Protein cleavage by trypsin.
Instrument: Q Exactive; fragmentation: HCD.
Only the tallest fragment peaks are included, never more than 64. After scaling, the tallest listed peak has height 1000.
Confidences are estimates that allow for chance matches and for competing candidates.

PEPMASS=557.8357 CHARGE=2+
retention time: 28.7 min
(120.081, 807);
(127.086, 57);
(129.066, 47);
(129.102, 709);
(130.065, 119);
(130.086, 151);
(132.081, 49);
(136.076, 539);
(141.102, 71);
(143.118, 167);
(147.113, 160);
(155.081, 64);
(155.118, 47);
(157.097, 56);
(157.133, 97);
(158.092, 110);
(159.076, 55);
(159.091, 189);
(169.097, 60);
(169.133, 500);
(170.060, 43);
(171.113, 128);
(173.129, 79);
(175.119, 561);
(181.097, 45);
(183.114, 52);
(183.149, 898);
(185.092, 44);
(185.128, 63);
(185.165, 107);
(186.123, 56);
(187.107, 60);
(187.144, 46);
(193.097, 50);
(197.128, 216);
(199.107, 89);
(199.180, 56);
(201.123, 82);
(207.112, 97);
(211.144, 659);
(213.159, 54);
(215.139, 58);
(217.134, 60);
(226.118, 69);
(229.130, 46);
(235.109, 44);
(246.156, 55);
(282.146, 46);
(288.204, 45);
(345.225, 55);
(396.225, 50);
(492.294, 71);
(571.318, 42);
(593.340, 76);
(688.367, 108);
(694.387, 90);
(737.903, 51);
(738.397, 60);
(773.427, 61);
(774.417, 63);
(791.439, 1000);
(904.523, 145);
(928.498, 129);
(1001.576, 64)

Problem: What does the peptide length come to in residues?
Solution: Residues: 10.

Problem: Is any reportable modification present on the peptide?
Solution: No, none to report.

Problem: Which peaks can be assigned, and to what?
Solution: y1 at 175.119, y2 at 246.156, y3 at 345.225, y4 at 492.294, y5 at 593.340, y6 at 694.387, y7 at 791.439, y7^2 at 396.225, y8 at 904.523, y9 at 1001.576, b2 at 211.144, y1-NH3 at 158.092, y2-NH3 at 229.130, y7-H2O at 773.427, y7-NH3 at 774.417, a2 at 183.149, int(VA-CO) at 143.118, int(VA) at 171.113, int(PT-H2O) at 181.097, int(PT) at 199.107, imm(F) at 120.081

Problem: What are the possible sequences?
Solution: LPIPTTFVAR
Match probability: 0.99

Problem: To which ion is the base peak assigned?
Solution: The ion y7 accounts for m/z 791.439: the last 7 residues (PTTFVAR), charge 1+.